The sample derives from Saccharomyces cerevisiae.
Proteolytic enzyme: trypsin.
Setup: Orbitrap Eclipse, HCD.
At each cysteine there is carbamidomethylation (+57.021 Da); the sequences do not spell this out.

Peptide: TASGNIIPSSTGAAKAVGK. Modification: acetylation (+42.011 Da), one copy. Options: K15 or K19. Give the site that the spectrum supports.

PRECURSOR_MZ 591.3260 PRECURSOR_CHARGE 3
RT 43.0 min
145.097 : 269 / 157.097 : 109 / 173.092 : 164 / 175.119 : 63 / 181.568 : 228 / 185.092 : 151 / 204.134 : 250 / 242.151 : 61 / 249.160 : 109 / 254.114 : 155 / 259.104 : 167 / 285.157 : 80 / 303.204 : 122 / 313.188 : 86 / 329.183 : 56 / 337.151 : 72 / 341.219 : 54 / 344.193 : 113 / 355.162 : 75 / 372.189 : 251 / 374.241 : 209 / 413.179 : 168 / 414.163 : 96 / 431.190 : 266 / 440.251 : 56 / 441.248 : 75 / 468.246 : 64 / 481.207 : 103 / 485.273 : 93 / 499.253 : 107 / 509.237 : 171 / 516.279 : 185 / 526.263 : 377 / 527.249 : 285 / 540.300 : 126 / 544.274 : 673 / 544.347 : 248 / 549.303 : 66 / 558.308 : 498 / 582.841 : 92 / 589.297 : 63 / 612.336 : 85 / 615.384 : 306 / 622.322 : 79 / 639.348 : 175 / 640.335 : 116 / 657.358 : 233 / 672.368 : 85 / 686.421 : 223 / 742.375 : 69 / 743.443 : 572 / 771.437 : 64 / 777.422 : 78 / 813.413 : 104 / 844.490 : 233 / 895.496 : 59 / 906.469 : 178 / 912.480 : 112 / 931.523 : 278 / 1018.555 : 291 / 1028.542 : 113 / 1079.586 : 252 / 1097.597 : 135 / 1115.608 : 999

y2 at 204.134, y3 at 303.204 and y4 at 374.241 will fit K15 but will not fit K19. The modification is on K15: TASGNIIPSSTGAAK[+42.0106]AVGK.

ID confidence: 0.99
Peak assignments:
a2 145.097
VG internal 157.097
b2 173.092
PS internal 185.092
y2 204.134
AK[+42.0106] internal 242.151
SGN internal 259.104
GNI internal 285.157
y3 303.204
AAK[+42.0106] internal 313.188
NII internal 341.219
SGNI internal 372.189
y4 374.241
b5-H2O 413.179
b5-NH3 414.163
b5 431.190
a6 516.279
b6-H2O 526.263
b6-NH3 527.249
b6 544.274
y5 544.347
y12-H2O^2 549.303
y12^2 558.308
y6 615.384
b7-H2O 639.348
b7-NH3 640.335
b7 657.358
y7 686.421
y8 743.443
y9 844.490
y10 931.523
y11 1018.555
y12-H2O 1097.597
y12 1115.608